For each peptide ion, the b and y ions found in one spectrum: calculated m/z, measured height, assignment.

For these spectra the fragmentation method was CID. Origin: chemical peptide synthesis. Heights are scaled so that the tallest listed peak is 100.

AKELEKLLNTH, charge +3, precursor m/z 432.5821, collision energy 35
129.0659 20 y2^2
156.0768 17 y1
200.1394 14 b2
257.1244 6 y2
286.1579 3 b5^2
299.1714 11 y5^2
329.1819 9 b3
350.2054 2 b6^2
363.2189 9 y6^2
371.1674 22 y3
406.7475 16 b7^2
442.2660 5 b4
463.2895 5 b8^2
484.2514 66 y4
520.3110 3 b9^2
548.8035 100 y9^2
571.3086 22 b5
597.3355 24 y5
612.8510 8 y10^2
699.4036 12 b6
725.4304 5 y6
812.4876 2 b7
854.4730 3 y7

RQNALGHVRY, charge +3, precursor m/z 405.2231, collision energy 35
169.5948 4 y2^2
235.6271 15 b4^2
285.1670 7 b2
287.6584 54 y4^2
292.1692 2 b5^2
316.1692 46 y5^2
338.1823 11 y2
389.2094 15 b7^2
399.2099 26 b3
437.2507 43 y3
438.7436 13 b8^2
470.2470 100 b4
516.7941 2 b9^2
574.3096 24 y4
583.3311 22 b5
631.3311 93 y5
640.3525 28 b6
744.4152 7 y6

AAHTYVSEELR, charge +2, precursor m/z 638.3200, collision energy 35
280.1404 13 b3
288.2030 15 y2
381.1881 11 b4
417.2456 6 y3
498.7535 2 y8^2
544.2514 14 b5
546.2882 6 y4
567.2829 100 y9^2
602.8015 4 y10^2
633.3203 19 y5
643.3198 3 b6
730.3519 3 b7
732.3887 30 y6
859.3945 2 b8
895.4520 46 y7
988.4371 14 b9
996.4996 48 y8
1101.5211 3 b10